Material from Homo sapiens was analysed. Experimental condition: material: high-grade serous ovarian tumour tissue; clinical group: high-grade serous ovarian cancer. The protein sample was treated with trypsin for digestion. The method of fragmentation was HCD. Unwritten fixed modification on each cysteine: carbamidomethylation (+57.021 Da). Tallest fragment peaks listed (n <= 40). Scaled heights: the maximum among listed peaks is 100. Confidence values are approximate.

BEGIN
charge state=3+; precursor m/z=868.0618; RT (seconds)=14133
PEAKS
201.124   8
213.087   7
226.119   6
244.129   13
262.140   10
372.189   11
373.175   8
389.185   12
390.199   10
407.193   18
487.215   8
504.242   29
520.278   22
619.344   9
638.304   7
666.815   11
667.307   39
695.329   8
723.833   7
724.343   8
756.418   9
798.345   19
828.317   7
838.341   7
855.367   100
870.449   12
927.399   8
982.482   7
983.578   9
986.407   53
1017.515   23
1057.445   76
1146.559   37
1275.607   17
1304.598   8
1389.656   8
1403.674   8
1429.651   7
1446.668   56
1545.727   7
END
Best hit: (+43.01)-VTYLVHNFEEGGGVAMGMYNQDK
Match confidence: 99%
Not ruled out: none
Mods: carbamylation on the N-terminus
Precursor error: +0.3 ppm
Explained intensity: 89%
Organism: Homo sapiens
Precursor neutral mass: 2601.164 Da
Assigned peaks:
b2-H2O	226.119
b2	244.129
y2	262.140
y3-H2O	372.189
y3-NH3	373.175
b3-H2O	389.185
y3	390.199
b3	407.193
y4-NH3	487.215
y4	504.242
b4	520.278
b5	619.344
b10²⁺	638.304
b11²⁺	666.815
y5	667.307
b12²⁺	695.329
b13²⁺	723.833
y6	798.345
y7-NH3	838.341
y7	855.367
b7	870.449
y8	986.407
b8	1017.515
y9	1057.445
b9	1146.559
b10	1275.607
b12	1389.656
b13-NH3	1429.651
b13	1446.668
b14	1545.727